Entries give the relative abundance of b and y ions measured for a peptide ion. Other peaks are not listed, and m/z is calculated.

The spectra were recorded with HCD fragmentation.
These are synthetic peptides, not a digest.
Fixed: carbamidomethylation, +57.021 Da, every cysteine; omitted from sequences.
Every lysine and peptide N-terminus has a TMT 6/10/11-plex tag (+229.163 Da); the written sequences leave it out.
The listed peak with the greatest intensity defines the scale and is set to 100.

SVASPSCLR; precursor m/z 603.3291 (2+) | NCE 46
175.119[93] <y1+>
288.203[18] <y2+>
317.202[65] <b1+>
416.271[49] <b2+>
448.234[7] <y3+>
487.308[75] <b3+>
535.266[4] <y4+>
574.340[100] <b4+>
632.318[23] <y5+>
671.393[1] <b5+>
719.350[11] <y6+>
758.425[19] <b6+>
790.388[15] <y7+>
889.456[9] <y8+>
918.455[4] <b7+>

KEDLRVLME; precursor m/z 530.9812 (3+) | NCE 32
148.060[29] <y1+>
358.739[14] <b2++>
416.252[100] <b3++>
760.439[43] <y6+>

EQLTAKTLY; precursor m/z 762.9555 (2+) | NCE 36
182.081[5] <y1+>
359.213[97] <b1+>
487.271[100] <b2+>
565.353[82] <b6++>
600.355[72] <b3+>
615.877[84] <b7++>
672.419[79] <b8++>
701.403[74] <b4+>
753.471[47] <y4+>
772.440[62] <b5+>
824.508[46] <y5+>
925.556[60] <y6+>
1038.640[38] <y7+>
1166.698[35] <y8+>

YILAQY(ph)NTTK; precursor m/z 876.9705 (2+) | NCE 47
376.276[21] <y1+>
393.234[100] <b1+>
477.323[12] <y2+>
506.318[50] <b2+>
578.371[7] <y3+>
619.402[26] <b3+>
690.439[13] <b4+>
692.414[5] <y4+>
818.497[5] <b5+>

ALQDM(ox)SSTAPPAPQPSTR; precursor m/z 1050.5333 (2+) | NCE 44
175.119[23] <y1+>
276.167[7] <y2+>
301.207[100] <b1+>
363.199[9] <y3+>
414.291[44] <b2+>
460.251[25] <y4+>
542.350[24] <b3+>
588.310[2] <y5+>
657.377[58] <b4+>
685.363[26] <y6+>
756.400[3] <y7+>
804.412[2] <b5+>
853.453[11] <y8+>
950.505[48] <y9+>
978.476[2] <b7+>
1021.543[23] <y10+>
1079.524[2] <b8+>
1122.590[12] <y11+>
1209.622[19] <y12+>
1296.654[12] <y13+>

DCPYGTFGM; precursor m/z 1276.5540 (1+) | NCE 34
150.058[2] <y1+>
207.080[2] <y2+>
345.197[96] <b1+>
354.148[4] <y3+>
505.228[100] <b2+>
602.281[30] <b3+>
765.344[38] <b4+>
772.333[8] <y7+>
822.365[38] <b5+>
923.413[26] <b6+>
932.364[2] <y8+>
1070.481[8] <b7+>
1127.503[7] <b8+>

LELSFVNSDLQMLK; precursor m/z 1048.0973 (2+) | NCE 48
343.254[64] <b1+>
376.276[34] <y1+>
472.297[100] <b2+>
489.360[12] <y2+>
585.381[32] <b3+>
620.400[7] <y3+>
672.413[40] <b4+>
748.459[2] <y4+>
819.481[14] <b5+>
861.543[1] <y5+>
918.550[4] <b6+>
1032.593[2] <b7+>
1234.652[3] <b9+>

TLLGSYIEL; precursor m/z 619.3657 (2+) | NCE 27
132.102[7] <y1+>
261.145[16] <y2+>
374.229[5] <y3+>
444.302[3] <b2+>
557.386[7] <b3+>
614.407[5] <b4+>
701.440[32] <b5+>
864.503[100] <b6+>
977.587[52] <b7+>
1106.630[11] <b8+>

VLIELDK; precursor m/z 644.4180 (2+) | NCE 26
329.239[69] <b1+>
376.276[100] <y1+>
442.323[45] <b2+>
491.303[19] <y2+>
555.407[41] <b3+>
604.387[33] <y3+>
684.449[34] <b4+>
733.429[49] <y4+>
797.533[15] <b5+>
846.513[43] <y5+>
912.560[84] <b6+>
959.597[77] <y6+>